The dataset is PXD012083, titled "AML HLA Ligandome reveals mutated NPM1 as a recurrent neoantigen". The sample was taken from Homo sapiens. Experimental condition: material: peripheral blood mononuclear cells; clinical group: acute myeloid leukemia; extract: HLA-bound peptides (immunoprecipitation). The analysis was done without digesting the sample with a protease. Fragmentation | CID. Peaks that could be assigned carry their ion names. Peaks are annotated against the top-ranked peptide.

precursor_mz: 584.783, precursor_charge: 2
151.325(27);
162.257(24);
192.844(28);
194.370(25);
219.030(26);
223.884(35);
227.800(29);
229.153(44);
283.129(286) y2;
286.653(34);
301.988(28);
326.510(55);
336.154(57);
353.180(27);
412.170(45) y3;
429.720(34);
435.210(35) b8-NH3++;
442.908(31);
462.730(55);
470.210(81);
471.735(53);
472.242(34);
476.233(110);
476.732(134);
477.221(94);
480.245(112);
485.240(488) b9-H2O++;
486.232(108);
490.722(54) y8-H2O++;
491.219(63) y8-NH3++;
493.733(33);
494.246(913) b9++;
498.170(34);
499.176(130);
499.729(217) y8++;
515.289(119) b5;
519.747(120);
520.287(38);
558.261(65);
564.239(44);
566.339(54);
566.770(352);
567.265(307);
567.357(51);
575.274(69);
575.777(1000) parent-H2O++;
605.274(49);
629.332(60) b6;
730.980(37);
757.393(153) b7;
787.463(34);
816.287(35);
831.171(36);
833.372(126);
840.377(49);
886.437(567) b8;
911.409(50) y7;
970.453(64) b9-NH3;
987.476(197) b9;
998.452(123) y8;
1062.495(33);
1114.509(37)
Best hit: GLSTRNQETY
Assignment confidence: 0.99
Mods: none; Backbone bonds with an ion: 7 of 9; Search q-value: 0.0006; Protein match: High affinity immunoglobulin epsilon receptor subunit gamma (FCER1G, P30273); Protein positions: 67-76